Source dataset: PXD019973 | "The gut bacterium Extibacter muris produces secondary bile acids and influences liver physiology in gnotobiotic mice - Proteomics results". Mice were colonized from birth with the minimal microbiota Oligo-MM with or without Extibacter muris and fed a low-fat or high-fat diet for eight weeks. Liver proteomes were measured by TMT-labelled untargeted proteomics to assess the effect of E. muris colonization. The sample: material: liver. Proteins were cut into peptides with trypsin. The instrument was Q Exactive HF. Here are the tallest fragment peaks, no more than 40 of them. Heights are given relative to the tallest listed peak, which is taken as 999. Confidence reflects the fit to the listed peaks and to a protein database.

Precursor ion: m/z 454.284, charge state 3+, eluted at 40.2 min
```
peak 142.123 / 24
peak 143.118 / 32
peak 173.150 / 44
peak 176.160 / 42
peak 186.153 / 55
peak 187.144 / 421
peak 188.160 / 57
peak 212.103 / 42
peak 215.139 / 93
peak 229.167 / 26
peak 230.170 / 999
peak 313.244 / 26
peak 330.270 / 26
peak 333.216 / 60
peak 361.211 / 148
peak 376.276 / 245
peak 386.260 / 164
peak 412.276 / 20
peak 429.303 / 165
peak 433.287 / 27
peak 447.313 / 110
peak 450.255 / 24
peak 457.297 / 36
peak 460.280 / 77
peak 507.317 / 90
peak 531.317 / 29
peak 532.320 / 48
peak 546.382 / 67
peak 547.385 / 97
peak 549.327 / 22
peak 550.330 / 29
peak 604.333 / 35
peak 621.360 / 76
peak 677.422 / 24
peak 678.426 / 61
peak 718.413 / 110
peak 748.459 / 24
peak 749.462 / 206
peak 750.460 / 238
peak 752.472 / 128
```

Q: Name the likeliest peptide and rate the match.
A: TLAK(tmt)PNMK(tmt), 99%

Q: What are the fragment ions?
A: 187.14 = a2; 215.14 = b2; 230.17 = whole tag; 376.28 = y1; 507.32 = y2; 604.33 = y3-17; 621.36 = y3; 718.41 = y4